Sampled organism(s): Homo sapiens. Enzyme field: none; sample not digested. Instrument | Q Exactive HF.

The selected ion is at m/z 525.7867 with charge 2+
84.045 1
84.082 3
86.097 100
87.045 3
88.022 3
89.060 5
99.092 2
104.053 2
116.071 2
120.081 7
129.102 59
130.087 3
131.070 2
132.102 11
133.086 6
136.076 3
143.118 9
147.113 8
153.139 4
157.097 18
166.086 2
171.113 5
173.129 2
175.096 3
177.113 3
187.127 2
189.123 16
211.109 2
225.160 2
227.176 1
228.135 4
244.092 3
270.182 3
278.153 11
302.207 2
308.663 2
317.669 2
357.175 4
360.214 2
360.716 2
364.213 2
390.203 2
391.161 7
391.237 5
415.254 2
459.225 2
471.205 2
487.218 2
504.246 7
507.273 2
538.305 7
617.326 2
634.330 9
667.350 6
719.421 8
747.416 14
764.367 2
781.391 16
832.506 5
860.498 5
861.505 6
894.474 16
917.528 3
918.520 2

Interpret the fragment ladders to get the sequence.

The 2+ precursor ion, m/z 525.7867, has neutral mass 1049.559 Da.

Here is the y series, read from the C-terminus and starting from water plus a proton (19.018):
y1 147.113: +128.095 = K
y2 278.153: +131.040 = M
y3 391.237: +113.084 = L/I
y4 538.305: +147.068 = F
y5 667.350: +129.045 = E
y6 781.391: +114.041 = N
y7 894.474: +113.083 = L/I
Beyond the last y ion, up to the whole peptide (MH+): 156.09 = a gap, perhaps R, or G + V

Reading from the N-terminal end, the b series starts at a proton (1.007):
b? 157.097: +156.090 = a gap, perhaps R, or G + V
b? 270.182: +113.085 = L/I

Sequence with mass gaps: {156.090}LNEFLMK. Leu and Ile weigh the same, so both are written L.

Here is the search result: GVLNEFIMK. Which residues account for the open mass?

GV weighs 156.090, for the gap of 156.090.
Peptide mass: 1049.558 Da (calculated).

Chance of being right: 99%
Annotation: 84.05 immonium E-H2O; 84.08 immonium K-NH3; 86.10 immonium L/I; 104.05 immonium M; 120.08 immonium F; 129.10 a2; 130.09 y1-NH3; 147.11 y1; 157.10 b2; 228.14 int. LN; 244.09 int. NE; 270.18 b3; 278.15 y2; 357.18 int. LNE; 390.20 int. EFI; 391.16 int. NEF; 391.24 y3; 504.25 int. LNEF; 538.31 y4; 667.35 y5; 764.37 y6-NH3; 781.39 y6; 894.47 y7